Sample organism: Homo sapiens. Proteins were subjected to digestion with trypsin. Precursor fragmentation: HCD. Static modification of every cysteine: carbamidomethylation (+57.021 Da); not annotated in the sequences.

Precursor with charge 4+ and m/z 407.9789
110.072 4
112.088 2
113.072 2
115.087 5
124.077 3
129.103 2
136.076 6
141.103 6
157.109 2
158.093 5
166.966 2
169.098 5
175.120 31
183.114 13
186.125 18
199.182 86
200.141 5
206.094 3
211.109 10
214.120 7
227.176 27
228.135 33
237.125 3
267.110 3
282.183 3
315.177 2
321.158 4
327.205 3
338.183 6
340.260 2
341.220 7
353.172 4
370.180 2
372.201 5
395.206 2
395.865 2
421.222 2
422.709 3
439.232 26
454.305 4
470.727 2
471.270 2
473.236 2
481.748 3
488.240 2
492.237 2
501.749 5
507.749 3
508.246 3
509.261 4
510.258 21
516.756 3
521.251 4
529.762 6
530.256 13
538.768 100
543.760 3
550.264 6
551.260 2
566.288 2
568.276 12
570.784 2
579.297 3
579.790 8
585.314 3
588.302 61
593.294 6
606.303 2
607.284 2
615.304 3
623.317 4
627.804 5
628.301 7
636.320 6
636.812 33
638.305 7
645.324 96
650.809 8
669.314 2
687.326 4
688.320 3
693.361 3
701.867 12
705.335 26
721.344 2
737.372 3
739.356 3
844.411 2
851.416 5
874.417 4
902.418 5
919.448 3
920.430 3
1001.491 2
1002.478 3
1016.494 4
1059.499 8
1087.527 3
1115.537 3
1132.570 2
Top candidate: IIINVGGTRHETYR
Conf.: 99%
Theoretical neutral mass: 1627.8794 Da | Precursor error: +4.3 ppm | Explained intensity: 79% | Cleavages seen: 11 of 13 | Organism: Homo sapiens | Observed mass: 1627.886 Da
What each peak is:
110.072 → Imm-H
112.088 → Imm-R-NH3
136.076 → Imm-Y
157.109 → y1-H2O
158.093 → y1-NH3
175.120 → y1
186.125 → NV-CO internal
199.182 → a2
200.141 → IN-CO internal
214.120 → NV internal
227.176 → b2
228.135 → IN internal
267.110 → HE internal
315.177 → GTR internal
321.158 → y2-NH3
327.205 → INV internal
338.183 → y2
340.260 → b3
341.220 → IIN internal
353.172 → y5²⁺
372.201 → GGTR internal
421.222 → y3-H2O
422.709 → y6-NH3²⁺
439.232 → y3
454.305 → b4
473.236 → y7-NH3²⁺
481.748 → y7²⁺
501.749 → y8-NH3²⁺
510.258 → y8²⁺
529.762 → y9-H2O²⁺
530.256 → y9-NH3²⁺
538.768 → y9²⁺
550.264 → y4-H2O
568.276 → y4
579.297 → y10-H2O²⁺
579.790 → y10-NH3²⁺
588.302 → y10²⁺
636.320 → y11-H2O²⁺
636.812 → y11-NH3²⁺
645.324 → y11²⁺
687.326 → y5-H2O
701.867 → y12²⁺
705.335 → y5
844.411 → y6-NH3
1001.491 → y8-H2O
1002.478 → y8-NH3
1059.499 → y9-NH3